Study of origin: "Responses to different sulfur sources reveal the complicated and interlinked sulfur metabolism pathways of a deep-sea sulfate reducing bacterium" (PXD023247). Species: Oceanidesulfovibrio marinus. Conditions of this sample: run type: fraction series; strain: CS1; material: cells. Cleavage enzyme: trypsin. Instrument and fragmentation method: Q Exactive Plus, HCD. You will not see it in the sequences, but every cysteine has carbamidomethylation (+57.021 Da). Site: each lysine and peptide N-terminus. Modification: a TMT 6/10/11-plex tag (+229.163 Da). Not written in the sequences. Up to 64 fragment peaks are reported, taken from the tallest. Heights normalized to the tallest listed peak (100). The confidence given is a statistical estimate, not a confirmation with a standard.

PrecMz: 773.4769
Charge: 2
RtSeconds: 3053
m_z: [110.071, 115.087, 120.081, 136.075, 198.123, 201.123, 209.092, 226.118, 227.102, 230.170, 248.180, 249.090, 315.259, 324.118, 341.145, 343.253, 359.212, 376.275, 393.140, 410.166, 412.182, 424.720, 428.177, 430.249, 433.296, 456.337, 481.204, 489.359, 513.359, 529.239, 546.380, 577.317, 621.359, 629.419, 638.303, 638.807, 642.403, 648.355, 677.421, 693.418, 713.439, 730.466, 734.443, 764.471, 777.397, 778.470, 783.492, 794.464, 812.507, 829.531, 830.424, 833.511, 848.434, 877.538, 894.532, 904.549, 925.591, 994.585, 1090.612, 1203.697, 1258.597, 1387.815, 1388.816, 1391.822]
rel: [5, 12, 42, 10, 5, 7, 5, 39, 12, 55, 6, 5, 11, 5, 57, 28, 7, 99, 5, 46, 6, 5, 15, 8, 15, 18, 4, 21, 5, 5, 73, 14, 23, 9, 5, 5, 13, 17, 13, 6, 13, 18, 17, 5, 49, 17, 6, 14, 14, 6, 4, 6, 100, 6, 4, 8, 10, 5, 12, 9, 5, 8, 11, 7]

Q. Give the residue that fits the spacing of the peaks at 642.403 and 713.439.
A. The gap is 71.036, which matches alanine (A), residue mass 71.037.

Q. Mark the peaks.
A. y1+ at 376.28, y2+ at 433.30, y4+ at 621.36, y5+ at 734.44, y6+ at 833.51, y7+ at 904.55, y9+ at 1090.61, y10+ at 1203.70, b1+ at 343.25, b2+ at 456.34, b3+ at 513.36, b4+ at 642.40, b5+ at 713.44, b6+ at 812.51, b7+ at 925.59, y5-NH3++ at 359.21, a1+ at 315.26, prec-H2O++ at 764.47, whole tag at 230.17

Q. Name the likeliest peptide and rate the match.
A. LLGEAVLGMGK (prob. 99%)
Probable co-eluting peptide: EAFAEAPQDSFVTM[+15.9949]GIK (3+), giving b2+ at 430.25, y2+ at 489.36, y3+ at 546.38, b3+ at 577.32, b4+ at 648.36, y4+ at 693.42, b5+ at 777.40, y5+ at 794.46, b6+ at 848.43